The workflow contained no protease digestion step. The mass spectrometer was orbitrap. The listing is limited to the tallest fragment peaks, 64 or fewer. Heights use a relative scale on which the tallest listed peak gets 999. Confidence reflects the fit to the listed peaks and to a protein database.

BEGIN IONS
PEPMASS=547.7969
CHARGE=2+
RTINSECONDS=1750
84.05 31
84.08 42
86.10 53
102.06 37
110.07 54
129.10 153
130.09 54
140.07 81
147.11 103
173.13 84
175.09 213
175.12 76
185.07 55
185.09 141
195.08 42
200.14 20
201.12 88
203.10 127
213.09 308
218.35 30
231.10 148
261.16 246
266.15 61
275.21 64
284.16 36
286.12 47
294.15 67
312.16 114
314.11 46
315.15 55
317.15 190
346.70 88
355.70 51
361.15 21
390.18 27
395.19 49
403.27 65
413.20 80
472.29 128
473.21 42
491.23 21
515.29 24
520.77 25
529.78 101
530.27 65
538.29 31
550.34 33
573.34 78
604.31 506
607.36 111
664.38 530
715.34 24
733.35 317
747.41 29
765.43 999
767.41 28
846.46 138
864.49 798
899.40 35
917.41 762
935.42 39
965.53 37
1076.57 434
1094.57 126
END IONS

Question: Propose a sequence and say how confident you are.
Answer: ETVTGGFGAKK
Conf.: confident

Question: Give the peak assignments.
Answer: 84.05 (Imm-E-H2O), 84.08 (Imm-K-NH3), 102.06 (a1), 129.10 (y1-H2O), 130.09 (y1-NH3), 147.11 (y1), 173.13 (int. TV-CO), 200.14 (int. AK), 201.12 (int. TV), 203.10 (a2), 213.09 (b2-H2O), 231.10 (b2), 275.21 (y2), 312.16 (b3-H2O), 403.27 (y4), 413.20 (b4-H2O), 550.34 (y5), 607.36 (y6), 664.38 (y7), 747.41 (y8-H2O), 765.43 (y8), 864.49 (y9), 965.53 (y10)

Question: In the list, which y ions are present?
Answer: y1, y2, y4, y5, y6, y7, y8, y9 and y10.